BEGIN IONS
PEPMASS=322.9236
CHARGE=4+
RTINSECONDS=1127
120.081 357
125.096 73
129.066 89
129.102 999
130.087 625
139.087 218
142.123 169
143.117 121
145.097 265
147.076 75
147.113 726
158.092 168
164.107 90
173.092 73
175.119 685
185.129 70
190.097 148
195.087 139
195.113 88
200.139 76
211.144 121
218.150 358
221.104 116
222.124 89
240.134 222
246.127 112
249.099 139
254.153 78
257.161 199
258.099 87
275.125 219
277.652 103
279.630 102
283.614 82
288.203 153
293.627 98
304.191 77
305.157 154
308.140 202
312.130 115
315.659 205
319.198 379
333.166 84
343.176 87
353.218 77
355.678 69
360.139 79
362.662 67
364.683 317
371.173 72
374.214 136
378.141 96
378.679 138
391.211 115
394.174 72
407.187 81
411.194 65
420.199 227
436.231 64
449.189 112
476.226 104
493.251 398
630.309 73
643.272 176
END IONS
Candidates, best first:
  SSHHHGLTITAK - 99%
PTMs: none | Precursor error: -2.4 ppm | Bond coverage: 8 of 11 | Source protein: Protein AMBP (Ambp, Q07456) | Measured neutral mass: 1287.665 Da
Matched peaks: y1-H2O at 129.102 | y1 at 147.113 | y1-NH3 at 130.087 | y3 at 319.198 | y2 at 218.150 | b8-H2O++ at 420.199 | b6 at 643.272 | b7++ at 378.679 | b3 at 312.130 | b4 at 449.189 | b5++ at 293.627 | y2-H2O at 200.139 | a2 at 147.076

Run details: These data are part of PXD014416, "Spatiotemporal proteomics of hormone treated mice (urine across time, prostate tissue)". Species: Mus musculus. The sample: material: urine; treatment: untreated (before hormone pellet); time: 0 weeks. enzyme=trypsin. Spectra were acquired by HCD fragmentation; the instrument was Q Exactive.